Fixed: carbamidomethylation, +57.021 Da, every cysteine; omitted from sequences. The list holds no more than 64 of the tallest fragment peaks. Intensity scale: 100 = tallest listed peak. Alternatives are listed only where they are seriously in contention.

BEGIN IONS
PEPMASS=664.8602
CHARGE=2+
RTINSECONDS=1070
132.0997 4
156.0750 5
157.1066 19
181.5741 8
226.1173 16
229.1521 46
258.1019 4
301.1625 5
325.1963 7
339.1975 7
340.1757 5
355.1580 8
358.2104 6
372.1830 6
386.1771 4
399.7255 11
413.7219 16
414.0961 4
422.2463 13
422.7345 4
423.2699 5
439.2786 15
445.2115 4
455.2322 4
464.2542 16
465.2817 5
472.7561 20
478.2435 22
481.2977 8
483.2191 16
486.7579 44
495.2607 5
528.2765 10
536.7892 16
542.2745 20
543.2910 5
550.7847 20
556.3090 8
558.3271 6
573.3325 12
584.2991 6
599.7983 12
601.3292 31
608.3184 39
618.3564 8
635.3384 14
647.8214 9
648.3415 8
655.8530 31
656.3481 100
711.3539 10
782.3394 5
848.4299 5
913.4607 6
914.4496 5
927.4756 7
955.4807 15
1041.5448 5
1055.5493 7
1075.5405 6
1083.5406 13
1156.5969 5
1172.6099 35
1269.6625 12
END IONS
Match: RPARHPQEQPL (confidence 99%)
Modified residues: none | Calculated mass: 1327.7109 Da | Matched intensity: 59% | Bond coverage: 10 of 10 | Neutral mass: 1327.706 Da | Residues whose order the peaks leave open: none
Matched peaks:
132.0997  y1
229.1521  y2
711.3539  y6
848.4299  y7
1075.5405  y9
1172.6099  y10
325.1963  b3
481.2977  b4
618.3564  b5
358.2104  b6^2+
422.2463  b7^2+
486.7579  b8^2+
550.7847  b9^2+
601.3292  b5-17
301.1625  b5-17^2+
413.7219  b7-17^2+
955.4807  b8-17
478.2435  b8-17^2+
1083.5406  b9-17
542.2745  b9-17^2+
655.8530  parent-18^2+
656.3481  parent-17^2+
226.1173  internal PQ
355.1580  internal PQE
483.2191  internal PQEQ

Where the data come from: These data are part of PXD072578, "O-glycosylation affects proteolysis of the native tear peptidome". The sample was prepared from Homo sapiens. The peptides were not produced by a protease digestion step. Instrument: Orbitrap Eclipse; fragmentation: HCD.